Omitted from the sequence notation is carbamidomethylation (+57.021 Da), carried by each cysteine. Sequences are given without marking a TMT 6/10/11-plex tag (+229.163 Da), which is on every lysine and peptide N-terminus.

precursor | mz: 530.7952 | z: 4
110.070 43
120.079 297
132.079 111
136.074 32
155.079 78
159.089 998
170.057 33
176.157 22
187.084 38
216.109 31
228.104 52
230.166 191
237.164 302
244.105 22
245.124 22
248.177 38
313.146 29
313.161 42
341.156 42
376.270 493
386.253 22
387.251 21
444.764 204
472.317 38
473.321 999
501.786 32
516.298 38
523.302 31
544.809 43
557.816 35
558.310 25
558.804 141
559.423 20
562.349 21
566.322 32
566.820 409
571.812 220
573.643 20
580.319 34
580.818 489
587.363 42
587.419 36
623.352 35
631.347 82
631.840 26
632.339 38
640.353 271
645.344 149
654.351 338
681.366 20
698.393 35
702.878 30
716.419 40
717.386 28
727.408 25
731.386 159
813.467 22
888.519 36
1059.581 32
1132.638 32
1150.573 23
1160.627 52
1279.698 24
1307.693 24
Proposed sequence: KWDNGTFPGWPK
Match probability: 0.99
Molecular formula: C93[13C]12H153N20[15N]3O23
Monoisotopic mass: 2119.1823 Da
Mass error: -14.4 ppm
Explained intensity: 74%
Backbone bonds with an ion: 11 of 11
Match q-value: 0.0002
From protein: Splicing factor 3A subunit 3 (Sf3a3, Q9D554)
Location: 220-231
Annotated peaks: y1 at 376.270, y2 at 473.321, y2(2+) at 237.164, y4 at 716.419, y5 at 813.467, b1 at 587.419, b2(2+) at 387.251, b3 at 888.519, b3(2+) at 444.764, b4(2+) at 501.786, b5 at 1059.581, b6 at 1160.627, b6(2+) at 580.818, b7 at 1307.693, b7(2+) at 654.351, b8(2+) at 702.878, b9(2+) at 731.386, b6-H2O(2+) at 571.812, b7-H2O(2+) at 645.344, a1 at 559.423, a6 at 1132.638, a7 at 1279.698, int. PG at 155.079, int. GW-CO at 216.109, int. GW at 244.105, int. FP at 245.124, int. PGW at 341.156, Imm-F at 120.079, Imm-W at 159.089, whole tag at 230.166

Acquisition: Organism of origin: Mus musculus. The sample: run type: fraction series; material: striatum; mixed conditions: vehicle + L-dopa and sitagliptin + L-dopa; fraction: fraction 03. The protein sample was treated with trypsin for digestion. Spectra from Orbitrap Exploris 240, fragmentation method HCD.